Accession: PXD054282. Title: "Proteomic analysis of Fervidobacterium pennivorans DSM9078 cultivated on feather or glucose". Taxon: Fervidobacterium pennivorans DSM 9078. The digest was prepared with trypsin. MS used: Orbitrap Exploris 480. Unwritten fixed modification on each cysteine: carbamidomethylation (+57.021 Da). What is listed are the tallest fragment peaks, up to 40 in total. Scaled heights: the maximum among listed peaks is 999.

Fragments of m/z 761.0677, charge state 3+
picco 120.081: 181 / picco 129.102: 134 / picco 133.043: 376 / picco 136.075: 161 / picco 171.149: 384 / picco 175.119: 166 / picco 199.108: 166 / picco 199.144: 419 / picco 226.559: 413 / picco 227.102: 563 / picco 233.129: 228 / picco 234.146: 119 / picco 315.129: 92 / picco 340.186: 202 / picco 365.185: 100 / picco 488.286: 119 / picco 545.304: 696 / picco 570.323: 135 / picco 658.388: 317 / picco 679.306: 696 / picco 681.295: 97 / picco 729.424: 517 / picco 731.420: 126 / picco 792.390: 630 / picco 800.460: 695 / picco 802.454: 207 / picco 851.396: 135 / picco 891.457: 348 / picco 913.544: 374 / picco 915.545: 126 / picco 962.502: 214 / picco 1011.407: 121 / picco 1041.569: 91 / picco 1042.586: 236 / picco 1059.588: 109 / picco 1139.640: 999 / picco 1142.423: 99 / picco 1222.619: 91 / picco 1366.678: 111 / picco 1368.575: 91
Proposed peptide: VVVGTFQALSGPYAVIGQEMSK
Probability correct: 99%
PTMs: none; Intensity explained: 39%; Bonds covered: 11 of 21; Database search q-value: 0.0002; Source protein: Amino acid/amide ABC transporter substrate-binding protein, HAAT family (Ferpe_0633, H9UB69); Location: 28-49
Assignments: y6 = 679.306 | y7 = 792.390 | b2 = 199.144 | a2 = 171.149 | y8 = 891.457 | y9 = 962.502 | b8 = 802.454 | imm(F) = 120.081 | imm(Y) = 136.075 | y1-18 = 129.102 | b9 = 915.545 | b7 = 731.420 | y2 = 234.146 | y13 = 1366.678 | b11 = 1059.588 | y3 = 365.185 | internal GQE = 315.129 | b11-18 = 1041.569 | y11 = 1222.619